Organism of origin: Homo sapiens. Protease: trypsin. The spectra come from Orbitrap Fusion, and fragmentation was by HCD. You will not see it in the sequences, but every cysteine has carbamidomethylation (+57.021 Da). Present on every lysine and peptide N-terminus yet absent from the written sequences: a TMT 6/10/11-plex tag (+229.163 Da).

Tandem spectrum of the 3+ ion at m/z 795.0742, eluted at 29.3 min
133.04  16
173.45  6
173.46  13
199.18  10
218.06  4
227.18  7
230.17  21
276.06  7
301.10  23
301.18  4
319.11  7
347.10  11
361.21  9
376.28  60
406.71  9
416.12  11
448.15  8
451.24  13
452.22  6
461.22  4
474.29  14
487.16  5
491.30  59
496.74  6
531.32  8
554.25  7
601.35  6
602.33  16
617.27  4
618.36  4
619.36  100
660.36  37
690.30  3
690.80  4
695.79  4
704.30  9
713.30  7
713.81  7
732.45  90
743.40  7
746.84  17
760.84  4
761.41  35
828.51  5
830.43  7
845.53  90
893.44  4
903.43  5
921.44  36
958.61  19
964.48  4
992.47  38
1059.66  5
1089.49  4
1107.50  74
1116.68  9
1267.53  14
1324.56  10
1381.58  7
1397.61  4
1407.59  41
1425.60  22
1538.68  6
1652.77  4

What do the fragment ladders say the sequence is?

The neutral mass of the precursor (m/z 795.0742, 3+) is 2382.201 Da.

Take water plus a proton (19.018) as the start and read the y series from the C-terminus:
y1 376.28: +357.26 = K(+229.16)
y2 491.30: +115.02 = D
y3 619.36: +128.06 = Q
y4 732.45: +113.09 = L/I
y5 845.53: +113.08 = L/I
y6 958.61: +113.08 = L/I
y7 1059.66: +101.05 = T
y8 1116.68: +57.02 = G
From the last y ion up to MH+: 1266.53 = an unassigned stretch

In the b series, reading runs from the N-terminus and begins at a proton (1.007):
b1 361.21: +360.20 = M with the terminal +229.16
b2 474.29: +113.08 = L/I
b3 531.32: +57.03 = G
b4 660.36: +129.04 = E
b5 761.41: +101.05 = T
b6 921.44: +160.03 = C(+57.02)
b7 992.47: +71.03 = A
b8 1107.50: +115.03 = D
b9 1267.53: +160.03 = C(+57.02)
b10 1324.56: +57.03 = G
b11 1425.60: +101.04 = T
b12 1538.68: +113.08 = L/I

For the matched peptide, MLGETCADCGTILLQDK, the calculated mass is 2382.200 Da. The masses do not tell L from I, so that choice is not read from the ladders.

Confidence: high
Marked peaks: 376.28 -> y1 | 491.30 -> y2 | 619.36 -> y3 | 732.45 -> y4 | 845.53 -> y5 | 958.61 -> y6 | 1059.66 -> y7 | 1116.68 -> y8 | 361.21 -> b1 | 474.29 -> b2 | 531.32 -> b3 | 660.36 -> b4 | 761.41 -> b5 | 921.44 -> b6 | 992.47 -> b7 | 1107.50 -> b8 | 1267.53 -> b9 | 1324.56 -> b10 | 1425.60 -> b11 | 1538.68 -> b12 | 601.35 -> y3-H2O | 602.33 -> y3-NH3 | 301.18 -> y3-H2O^2+ | 828.51 -> y5-NH3 | 743.40 -> b5-H2O | 903.43 -> b6-H2O | 1089.49 -> b8-H2O | 1407.59 -> b11-H2O | 893.44 -> a6 | 964.48 -> a7 | 1397.61 -> a11 | 199.18 -> internal-IL-CO | 218.06 -> internal-CG | 227.18 -> internal-IL | 276.06 -> internal-DC | 301.10 -> internal-CGT-H2O | 319.11 -> internal-CGT | 347.10 -> internal-CAD | 448.15 -> internal-GETC | 133.04 -> immonium C(cam) | 230.17 -> tag ion